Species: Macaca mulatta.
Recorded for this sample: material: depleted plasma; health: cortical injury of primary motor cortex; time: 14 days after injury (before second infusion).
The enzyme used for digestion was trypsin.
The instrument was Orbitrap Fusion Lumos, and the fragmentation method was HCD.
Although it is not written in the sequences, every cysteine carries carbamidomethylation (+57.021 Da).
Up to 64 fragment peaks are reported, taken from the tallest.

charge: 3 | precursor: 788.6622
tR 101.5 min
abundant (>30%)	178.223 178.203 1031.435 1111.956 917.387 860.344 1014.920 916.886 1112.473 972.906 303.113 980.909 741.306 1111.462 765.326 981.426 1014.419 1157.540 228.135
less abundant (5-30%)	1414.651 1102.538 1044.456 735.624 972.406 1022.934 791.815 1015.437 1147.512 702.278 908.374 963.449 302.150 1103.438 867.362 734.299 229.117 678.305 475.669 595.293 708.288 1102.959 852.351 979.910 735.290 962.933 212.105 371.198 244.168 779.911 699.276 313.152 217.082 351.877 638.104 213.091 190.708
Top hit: AACTQLHDFLQEYGTQGCQV + a calcium ion in place of two protons (+37.947 Da) (site open) - low, 40%; or none of these - low, 60%
Interpreted peaks: 1031.435 is y17(2+) | 1111.956 is y18(2+) iso1 | 917.387 is y15(2+) iso1 | 860.344 is y14(2+) | 916.886 is y15(2+) | 972.906 is y16-NH3(2+) iso1 | 303.113 is b3 | 980.909 is y16(2+) | 741.306 is y18(3+) | 1111.462 is y18(2+) | 765.326 is b7-NH3 | 1157.540 is b10 | 228.135 is y2-H2O | 1044.456 is b9 | 972.406 is y16-NH3(2+) | 1022.934 is y17-NH3(2+) | 908.374 is y15-NH3(2+) | 229.117 is y2-NH3 | 1102.959 is y18-NH3(2+) | 979.910 is b17(2+)